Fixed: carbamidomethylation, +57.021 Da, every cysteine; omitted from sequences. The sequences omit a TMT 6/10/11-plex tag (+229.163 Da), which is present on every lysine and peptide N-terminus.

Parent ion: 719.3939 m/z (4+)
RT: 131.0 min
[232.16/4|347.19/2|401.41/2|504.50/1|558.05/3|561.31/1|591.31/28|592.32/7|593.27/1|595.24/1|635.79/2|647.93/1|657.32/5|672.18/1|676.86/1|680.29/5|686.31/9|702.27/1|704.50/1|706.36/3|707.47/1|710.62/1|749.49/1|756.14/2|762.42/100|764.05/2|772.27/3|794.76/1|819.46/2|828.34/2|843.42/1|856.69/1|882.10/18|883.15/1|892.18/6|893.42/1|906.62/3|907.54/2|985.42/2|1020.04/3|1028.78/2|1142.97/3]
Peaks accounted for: y2 at 232.16, b6++ at 558.05, y5 at 591.31, y5 13C at 592.32, b14+++ at 657.32, b15+++ or y19-H2O+++ at 686.31, y6 at 706.36, y6 13C at 707.47, b17+++ at 762.42, b11++ at 828.34, b20+++ at 882.10, b13++ at 892.18, y8 at 906.62, y8 13C at 907.54, b17++ at 1142.97
Assignment: TLKPTDRPSSLGAWSLDPFN[+0.9840]GR, probability 0.98
Elemental formula: C123[13C]8H206N32[15N]2O38
Precursor error: +0.8 ppm
Share of listed intensity explained: 81%
Cleavages seen: 7 of 21
Source protein: Uncharacterized protein KIAA1671 (KIAA1671, Q9BY89)
Position in protein: 1102-1123
Measured neutral mass: 2873.546 Da
Order taken from the database: T1-D6, R7-L11, G12-A13, S15-L16, P18-N20, G21-R22

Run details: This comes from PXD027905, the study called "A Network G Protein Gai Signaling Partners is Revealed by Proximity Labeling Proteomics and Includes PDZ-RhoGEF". The sample analysed here came from Homo sapiens. enzyme=trypsin. These are CID spectra acquired on Orbitrap Fusion. Fragment masses are of low resolution, good to about 0.5 m/z.